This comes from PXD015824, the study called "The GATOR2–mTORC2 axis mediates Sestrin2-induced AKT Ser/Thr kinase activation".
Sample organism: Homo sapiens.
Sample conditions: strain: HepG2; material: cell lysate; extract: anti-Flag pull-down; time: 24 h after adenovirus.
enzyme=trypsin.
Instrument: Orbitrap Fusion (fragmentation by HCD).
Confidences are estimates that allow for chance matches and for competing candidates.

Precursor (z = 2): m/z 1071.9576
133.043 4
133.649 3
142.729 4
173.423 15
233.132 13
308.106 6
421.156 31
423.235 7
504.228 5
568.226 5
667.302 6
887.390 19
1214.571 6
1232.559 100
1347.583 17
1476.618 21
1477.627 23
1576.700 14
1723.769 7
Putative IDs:
  M[Oxidation]LC[Carbamidomethyl]FVEDPTFGYEDFTR | firm
Elemental formula: C96H135N21O31S2
Calculated mass: 2141.9074 Da
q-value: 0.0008
Organism: Homo sapiens
Measured neutral mass: 2141.901 Da
Termini: one end was not made by the enzyme
Stretches of unproven order: M1-C3, V5-E6, P8-F10, G11-Y12, E13-D14, F15-R17
Peak identities:
- imm. C(cam), 133.043
- a2, 233.132
- internal-C[Carbamidomethyl]F, 308.106
- b3, 421.156
- y3, 423.235
- b4-CH4SO, 504.228
- b4, 568.226
- y7, 887.390
- y10, 1232.559
- y11, 1347.583
- b12, 1476.618
- b12 13C, 1477.627